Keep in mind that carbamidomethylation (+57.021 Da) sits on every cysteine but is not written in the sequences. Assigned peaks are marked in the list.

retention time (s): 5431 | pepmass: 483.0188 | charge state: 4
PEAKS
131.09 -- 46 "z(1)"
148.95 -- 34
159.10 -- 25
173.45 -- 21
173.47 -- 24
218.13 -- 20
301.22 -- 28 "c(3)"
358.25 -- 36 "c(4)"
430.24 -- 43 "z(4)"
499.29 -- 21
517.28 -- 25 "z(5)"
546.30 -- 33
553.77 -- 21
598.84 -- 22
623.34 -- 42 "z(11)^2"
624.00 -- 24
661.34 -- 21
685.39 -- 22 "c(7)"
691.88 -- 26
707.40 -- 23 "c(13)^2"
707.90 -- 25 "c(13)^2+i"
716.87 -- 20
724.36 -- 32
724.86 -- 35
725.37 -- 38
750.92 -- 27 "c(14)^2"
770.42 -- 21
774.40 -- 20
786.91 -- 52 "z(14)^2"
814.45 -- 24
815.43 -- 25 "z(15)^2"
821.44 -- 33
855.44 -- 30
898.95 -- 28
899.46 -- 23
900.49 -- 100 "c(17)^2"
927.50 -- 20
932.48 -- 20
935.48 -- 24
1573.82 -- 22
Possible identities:
* AIVGQAQEILHVHSAVEK, probability 90%
Theoretical neutral mass: 1928.0480 Da; Error: -1.0 ppm; Backbone bonds with an ion: 6 of 17; Source protein: Serine/threonine-protein kinase WNK3 (Wnk3, Q80XP9); Location: 775-792; Organism: Mus musculus; Observed mass: 1928.046 Da; Residues the ladder does not order: A1-V3, Q5-Q7, E8-H13, A15-E17

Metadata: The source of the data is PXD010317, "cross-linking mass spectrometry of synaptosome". Organism of origin: Mus musculus. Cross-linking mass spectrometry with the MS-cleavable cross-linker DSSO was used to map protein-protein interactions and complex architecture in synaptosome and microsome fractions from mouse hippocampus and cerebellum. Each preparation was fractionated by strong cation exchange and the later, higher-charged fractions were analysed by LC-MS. Recorded for this sample: run type: fraction series; strain: C57BL/6; material: hippocampus; extract: synaptosome fraction; treatment: DSSO cross-linking; fraction: SCX fraction 17. Digestion was done with trypsin. Note that the data were acquired on LTQ Orbitrap Elite with ETD fragmentation.